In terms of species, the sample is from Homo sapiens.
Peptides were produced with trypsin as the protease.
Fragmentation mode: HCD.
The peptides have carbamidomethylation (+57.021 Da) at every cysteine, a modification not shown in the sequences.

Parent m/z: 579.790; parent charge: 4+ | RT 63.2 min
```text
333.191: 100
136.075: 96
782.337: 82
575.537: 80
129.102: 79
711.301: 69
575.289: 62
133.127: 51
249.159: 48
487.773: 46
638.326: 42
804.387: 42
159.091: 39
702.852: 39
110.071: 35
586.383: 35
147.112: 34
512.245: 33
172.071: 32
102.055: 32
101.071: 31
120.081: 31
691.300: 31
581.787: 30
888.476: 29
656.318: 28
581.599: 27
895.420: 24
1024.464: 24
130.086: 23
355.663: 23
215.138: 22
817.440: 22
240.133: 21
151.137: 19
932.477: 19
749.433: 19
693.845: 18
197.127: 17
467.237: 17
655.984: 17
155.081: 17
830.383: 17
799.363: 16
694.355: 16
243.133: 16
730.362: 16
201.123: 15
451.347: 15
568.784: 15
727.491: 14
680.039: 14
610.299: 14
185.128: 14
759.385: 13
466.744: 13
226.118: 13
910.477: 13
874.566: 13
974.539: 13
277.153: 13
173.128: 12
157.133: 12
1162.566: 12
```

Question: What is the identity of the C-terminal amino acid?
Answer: Lysine [K].

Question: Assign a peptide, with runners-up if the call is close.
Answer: {"QAQREDALELTEKLDQDWK": 0.99}

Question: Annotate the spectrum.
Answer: 101.07 a1, 102.06 imm(E), 129.10 y1-H2O, 130.09 y1-NH3, 147.11 y1, 157.13 int AL-CO, 159.09 imm(W), 185.13 int AL, 197.13 int LT-H2O, 215.14 int LT, 243.13 int LE, 333.19 y2, 355.66 b6-H2O++, 466.74 y7++, 467.24 b4-NH3, 512.25 b9-H2O++, 568.78 b10-H2O++, 575.29 p-H2O++++, 575.54 p-NH3++++, 581.79 y9++, 638.33 y10++, 691.30 y5, 693.85 y11-H2O++, 702.85 y11++, 711.30 b6-NH3, 759.39 y12++, 782.34 b7-NH3, 799.36 b7, 804.39 y6, 895.42 b8-NH3, 932.48 y7, 1024.46 b9-NH3, 1162.57 y9

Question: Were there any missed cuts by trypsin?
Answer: The number of missed sites is 2: after R4 and K13.